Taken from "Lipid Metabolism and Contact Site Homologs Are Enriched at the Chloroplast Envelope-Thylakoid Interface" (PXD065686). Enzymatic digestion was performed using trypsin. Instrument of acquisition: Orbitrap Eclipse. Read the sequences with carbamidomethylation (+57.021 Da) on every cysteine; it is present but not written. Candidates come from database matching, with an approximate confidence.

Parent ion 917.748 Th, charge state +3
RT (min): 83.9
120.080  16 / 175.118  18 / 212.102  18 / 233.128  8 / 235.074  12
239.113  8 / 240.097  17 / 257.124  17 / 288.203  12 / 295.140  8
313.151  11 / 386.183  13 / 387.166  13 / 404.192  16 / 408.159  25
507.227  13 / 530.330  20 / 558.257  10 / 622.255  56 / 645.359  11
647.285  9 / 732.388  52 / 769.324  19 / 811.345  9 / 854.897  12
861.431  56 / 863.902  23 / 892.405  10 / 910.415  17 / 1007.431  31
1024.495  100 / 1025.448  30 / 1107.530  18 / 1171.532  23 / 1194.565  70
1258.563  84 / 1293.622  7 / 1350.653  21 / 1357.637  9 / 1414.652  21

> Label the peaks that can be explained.
175.12 y1, 288.20 y2, 530.33 y4, 645.36 y5, 732.39 y6, 861.43 y7, 1024.50 y8, 1171.53 y9, 1258.56 y10, 1357.64 y11, 1414.65 y12, 863.90 y15^2, 257.12 b2, 404.19 b3, 811.35 b6, 910.42 b7, 1025.45 b8, 1107.53 y9-CH4SO, 1194.57 y10-CH4SO, 1350.65 y12-CH4SO, 854.90 y15-H2O^2, 239.11 b2-H2O, 240.10 b2-NH3, 386.18 b3-H2O, 387.17 b3-NH3, 647.29 b5-NH3, 892.41 b7-H2O, 1007.43 b8-H2O, 212.10 int PN, 235.07 int SM[Oxidation], 295.14 int PNT-H2O, 313.15 int PNT, 408.16 int PYM[Oxidation], 507.23 int PYM[Oxidation]V, 622.26 int PYM[Oxidation]VD, 120.08 immonium F

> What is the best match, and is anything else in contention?
  QQFPYM[Oxidation]VDPNTGVSM[Oxidation]YESDEIIR	0.99

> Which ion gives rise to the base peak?
Assignment for m/z 1024.495: y8, i.e. the last 8 residues (YESDEIIR), charge 1+.

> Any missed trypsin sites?
Zero.

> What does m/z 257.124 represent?
It is b2 at m/z 257.124: the first 2 residues (QQ), charge 1+.